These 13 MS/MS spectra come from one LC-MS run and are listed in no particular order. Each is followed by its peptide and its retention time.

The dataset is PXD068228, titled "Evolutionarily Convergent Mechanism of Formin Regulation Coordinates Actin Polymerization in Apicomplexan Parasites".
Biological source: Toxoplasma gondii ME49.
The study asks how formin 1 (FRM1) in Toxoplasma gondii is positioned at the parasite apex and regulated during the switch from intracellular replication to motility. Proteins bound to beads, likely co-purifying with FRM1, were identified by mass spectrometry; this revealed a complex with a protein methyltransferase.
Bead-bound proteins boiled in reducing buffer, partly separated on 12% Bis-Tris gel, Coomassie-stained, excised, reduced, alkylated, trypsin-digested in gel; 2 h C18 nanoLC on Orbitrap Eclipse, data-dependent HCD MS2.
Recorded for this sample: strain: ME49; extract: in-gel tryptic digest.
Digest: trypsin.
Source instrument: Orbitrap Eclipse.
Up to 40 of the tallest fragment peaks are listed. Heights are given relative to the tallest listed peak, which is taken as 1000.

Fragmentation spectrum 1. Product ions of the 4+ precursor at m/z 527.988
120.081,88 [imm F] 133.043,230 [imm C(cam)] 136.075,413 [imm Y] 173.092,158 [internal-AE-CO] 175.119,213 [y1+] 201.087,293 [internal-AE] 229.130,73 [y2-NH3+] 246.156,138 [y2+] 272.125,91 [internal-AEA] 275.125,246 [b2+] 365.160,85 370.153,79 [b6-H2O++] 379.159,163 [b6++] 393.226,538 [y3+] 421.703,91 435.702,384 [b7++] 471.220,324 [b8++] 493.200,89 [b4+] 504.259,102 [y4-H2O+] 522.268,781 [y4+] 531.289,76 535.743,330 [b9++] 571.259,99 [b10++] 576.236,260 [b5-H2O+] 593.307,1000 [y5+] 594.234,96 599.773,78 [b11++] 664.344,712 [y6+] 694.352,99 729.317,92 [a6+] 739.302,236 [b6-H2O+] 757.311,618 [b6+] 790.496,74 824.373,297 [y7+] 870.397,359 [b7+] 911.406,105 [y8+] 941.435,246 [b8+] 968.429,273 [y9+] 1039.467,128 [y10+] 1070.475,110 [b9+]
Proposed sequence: HHSMTYLAEAGSC[Carbamidomethyl]AAEFAR (confidence 0.99)
tR = 60.5 min

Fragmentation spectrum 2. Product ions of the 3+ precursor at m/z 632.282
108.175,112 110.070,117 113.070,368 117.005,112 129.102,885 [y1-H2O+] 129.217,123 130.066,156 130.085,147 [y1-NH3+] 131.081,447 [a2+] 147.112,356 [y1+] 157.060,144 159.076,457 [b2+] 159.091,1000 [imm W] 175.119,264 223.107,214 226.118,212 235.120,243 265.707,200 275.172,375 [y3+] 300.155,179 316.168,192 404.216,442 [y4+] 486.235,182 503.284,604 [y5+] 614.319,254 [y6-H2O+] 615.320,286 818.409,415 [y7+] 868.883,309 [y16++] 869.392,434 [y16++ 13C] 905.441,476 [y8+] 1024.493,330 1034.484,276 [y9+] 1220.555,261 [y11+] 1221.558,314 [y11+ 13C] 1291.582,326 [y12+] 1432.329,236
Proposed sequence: GTSDDKAGEESWEVEGAK (confidence 0.99)
tR = 30.6 min

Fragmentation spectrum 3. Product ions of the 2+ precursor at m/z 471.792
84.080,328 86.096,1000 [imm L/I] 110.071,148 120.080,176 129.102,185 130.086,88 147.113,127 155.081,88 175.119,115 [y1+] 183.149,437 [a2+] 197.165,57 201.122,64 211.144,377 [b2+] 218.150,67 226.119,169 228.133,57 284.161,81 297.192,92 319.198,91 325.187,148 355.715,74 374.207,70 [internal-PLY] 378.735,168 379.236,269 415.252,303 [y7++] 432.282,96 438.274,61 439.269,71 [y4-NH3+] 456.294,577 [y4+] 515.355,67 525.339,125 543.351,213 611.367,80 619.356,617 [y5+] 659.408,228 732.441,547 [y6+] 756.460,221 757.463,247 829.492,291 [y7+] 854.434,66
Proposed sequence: IPLYPAIR (confidence 0.99)
tR = 62.6 min

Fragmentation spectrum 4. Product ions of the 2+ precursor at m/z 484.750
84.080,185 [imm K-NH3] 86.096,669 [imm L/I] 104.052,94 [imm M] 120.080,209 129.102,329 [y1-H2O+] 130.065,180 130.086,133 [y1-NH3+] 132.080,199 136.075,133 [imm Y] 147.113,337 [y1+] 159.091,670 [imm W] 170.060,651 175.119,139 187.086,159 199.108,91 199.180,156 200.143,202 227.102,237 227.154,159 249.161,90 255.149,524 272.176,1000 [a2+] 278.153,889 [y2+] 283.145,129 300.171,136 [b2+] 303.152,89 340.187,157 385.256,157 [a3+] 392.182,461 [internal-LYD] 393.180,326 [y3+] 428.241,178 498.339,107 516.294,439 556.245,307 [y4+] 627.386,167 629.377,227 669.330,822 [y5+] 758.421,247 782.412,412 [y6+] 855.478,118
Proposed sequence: WILYDMK (confidence 0.99)
tR = 74.0 min

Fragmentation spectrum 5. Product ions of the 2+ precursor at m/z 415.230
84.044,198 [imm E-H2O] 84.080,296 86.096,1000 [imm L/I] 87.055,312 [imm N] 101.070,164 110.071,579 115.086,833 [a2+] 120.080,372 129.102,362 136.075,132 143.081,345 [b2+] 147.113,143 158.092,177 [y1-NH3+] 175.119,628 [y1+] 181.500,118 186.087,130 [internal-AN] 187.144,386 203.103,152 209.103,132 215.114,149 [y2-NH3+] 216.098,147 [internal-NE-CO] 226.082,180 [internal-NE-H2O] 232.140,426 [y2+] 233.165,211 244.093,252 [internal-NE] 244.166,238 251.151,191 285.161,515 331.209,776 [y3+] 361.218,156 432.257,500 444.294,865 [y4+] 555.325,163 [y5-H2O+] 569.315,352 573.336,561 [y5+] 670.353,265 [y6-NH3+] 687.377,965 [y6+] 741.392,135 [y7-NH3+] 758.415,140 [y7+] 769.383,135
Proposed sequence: AANELVGR (confidence 0.99)
tR = 16.3 min

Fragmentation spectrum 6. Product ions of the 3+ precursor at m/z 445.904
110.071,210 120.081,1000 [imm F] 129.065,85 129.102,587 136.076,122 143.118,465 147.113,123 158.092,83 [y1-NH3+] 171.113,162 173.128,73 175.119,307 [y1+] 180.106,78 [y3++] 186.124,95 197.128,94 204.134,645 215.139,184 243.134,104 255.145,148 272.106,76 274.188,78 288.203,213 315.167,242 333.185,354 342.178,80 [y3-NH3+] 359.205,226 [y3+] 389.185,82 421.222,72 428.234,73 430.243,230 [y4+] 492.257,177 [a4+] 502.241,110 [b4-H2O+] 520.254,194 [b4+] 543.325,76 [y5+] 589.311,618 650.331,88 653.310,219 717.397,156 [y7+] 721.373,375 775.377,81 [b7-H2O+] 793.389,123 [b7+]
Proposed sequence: RDFTVSSLAPSR (confidence 0.99)
tR = 44.5 min

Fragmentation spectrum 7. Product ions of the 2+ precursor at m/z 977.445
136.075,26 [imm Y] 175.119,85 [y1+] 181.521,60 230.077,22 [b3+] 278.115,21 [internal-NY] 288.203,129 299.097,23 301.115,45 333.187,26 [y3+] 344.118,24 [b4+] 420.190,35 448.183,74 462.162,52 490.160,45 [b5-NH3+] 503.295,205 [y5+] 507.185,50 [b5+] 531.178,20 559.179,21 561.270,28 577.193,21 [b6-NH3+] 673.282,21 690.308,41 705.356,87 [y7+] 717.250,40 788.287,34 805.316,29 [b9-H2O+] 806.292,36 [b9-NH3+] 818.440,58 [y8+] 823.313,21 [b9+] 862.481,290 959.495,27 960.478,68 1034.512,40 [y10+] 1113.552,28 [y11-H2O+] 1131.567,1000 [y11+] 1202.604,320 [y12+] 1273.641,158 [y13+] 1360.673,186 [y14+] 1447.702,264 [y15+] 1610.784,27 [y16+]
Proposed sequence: GGDNYSSAAPSEISDGLTGR (confidence 0.99)
tR = 60.8 min

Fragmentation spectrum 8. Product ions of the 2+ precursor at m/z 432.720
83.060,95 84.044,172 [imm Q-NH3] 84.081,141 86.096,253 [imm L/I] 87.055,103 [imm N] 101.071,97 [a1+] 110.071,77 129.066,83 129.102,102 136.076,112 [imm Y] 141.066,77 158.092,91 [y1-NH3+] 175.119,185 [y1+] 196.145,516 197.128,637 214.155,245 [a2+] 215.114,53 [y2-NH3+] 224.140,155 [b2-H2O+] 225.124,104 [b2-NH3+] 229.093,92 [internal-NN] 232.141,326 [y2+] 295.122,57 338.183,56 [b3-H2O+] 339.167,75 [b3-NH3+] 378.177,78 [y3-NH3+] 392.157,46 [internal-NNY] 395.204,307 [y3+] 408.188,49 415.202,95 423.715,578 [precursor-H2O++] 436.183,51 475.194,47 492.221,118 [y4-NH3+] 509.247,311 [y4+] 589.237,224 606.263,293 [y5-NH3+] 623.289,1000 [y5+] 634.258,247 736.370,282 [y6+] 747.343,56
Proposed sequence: QLNNYGR (confidence 0.99)
tR = 13.0 min

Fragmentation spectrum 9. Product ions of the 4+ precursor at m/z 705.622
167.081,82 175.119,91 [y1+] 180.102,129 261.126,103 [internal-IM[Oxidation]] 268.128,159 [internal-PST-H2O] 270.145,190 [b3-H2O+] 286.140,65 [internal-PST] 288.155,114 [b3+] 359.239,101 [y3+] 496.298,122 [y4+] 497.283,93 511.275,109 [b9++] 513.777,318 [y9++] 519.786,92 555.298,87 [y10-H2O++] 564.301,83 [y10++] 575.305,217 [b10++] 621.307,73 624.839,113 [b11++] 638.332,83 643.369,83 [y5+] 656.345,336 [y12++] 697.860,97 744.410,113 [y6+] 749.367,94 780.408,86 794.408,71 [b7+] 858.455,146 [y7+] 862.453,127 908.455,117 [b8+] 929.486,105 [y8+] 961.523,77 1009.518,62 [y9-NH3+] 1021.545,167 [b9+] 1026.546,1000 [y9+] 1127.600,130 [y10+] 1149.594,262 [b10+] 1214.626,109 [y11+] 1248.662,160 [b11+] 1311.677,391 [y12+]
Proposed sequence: SSIIQQHNLQVIM[Oxidation]PSTPANTFHALR (confidence 0.99)
tR = 73.1 min

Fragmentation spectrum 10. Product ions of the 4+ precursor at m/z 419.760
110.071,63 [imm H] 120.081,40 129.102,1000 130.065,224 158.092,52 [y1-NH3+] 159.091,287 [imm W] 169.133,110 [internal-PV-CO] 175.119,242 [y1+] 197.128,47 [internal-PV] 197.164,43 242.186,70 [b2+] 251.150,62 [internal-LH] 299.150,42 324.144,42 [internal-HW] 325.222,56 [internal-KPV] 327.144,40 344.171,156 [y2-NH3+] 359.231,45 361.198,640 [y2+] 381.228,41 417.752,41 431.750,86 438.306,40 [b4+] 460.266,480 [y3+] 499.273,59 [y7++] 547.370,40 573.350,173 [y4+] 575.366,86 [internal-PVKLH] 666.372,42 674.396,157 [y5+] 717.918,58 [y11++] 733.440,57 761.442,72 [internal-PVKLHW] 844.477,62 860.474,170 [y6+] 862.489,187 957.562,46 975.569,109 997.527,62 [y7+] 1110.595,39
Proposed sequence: IKPVKLHWTLVWR (confidence 0.98)
tR = 68.2 min

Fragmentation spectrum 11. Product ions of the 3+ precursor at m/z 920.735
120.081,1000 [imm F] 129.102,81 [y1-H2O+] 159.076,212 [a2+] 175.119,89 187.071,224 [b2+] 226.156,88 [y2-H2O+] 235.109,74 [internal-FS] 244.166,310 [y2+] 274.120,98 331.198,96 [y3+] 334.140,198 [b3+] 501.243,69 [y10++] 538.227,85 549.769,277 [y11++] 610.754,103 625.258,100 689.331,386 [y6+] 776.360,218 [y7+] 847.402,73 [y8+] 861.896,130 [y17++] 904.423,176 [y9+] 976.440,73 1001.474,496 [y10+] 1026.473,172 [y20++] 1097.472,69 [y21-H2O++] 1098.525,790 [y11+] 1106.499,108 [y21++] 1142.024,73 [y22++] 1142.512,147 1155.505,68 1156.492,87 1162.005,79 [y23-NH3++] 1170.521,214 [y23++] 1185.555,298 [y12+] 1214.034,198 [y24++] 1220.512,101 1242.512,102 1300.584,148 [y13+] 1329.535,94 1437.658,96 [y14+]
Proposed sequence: DAFSGAC[Carbamidomethyl]TLDGLDHDSPPGASPC[Carbamidomethyl]TSPK (confidence 0.99)
tR = 69.7 min

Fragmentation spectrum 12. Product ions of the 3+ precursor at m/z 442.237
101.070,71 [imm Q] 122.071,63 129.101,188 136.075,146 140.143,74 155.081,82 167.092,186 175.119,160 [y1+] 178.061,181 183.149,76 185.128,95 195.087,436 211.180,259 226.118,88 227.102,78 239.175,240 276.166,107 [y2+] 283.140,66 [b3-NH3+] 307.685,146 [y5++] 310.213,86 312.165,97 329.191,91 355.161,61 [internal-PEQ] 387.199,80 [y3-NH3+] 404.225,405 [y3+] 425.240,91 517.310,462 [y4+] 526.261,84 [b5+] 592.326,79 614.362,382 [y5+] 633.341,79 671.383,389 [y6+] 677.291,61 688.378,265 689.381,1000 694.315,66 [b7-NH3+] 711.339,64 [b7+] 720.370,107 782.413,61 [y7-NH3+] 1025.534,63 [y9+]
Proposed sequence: GNKPEQGPLQTR (confidence 0.99)
tR = 13.8 min

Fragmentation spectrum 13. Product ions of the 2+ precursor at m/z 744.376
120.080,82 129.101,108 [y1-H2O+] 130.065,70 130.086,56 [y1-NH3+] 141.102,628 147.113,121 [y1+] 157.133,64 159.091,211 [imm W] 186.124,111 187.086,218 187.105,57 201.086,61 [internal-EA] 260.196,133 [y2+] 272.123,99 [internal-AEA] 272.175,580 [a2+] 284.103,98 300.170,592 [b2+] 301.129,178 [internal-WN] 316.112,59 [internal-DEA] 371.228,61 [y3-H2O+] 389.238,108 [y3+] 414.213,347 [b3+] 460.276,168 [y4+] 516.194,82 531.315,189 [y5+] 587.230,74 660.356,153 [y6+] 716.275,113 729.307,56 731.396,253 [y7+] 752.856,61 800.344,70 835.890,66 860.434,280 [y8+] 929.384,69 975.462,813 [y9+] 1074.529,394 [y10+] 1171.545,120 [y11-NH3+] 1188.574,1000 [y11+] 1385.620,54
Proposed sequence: LWNVDEAEAAEIK (confidence 0.99)
tR = 71.0 min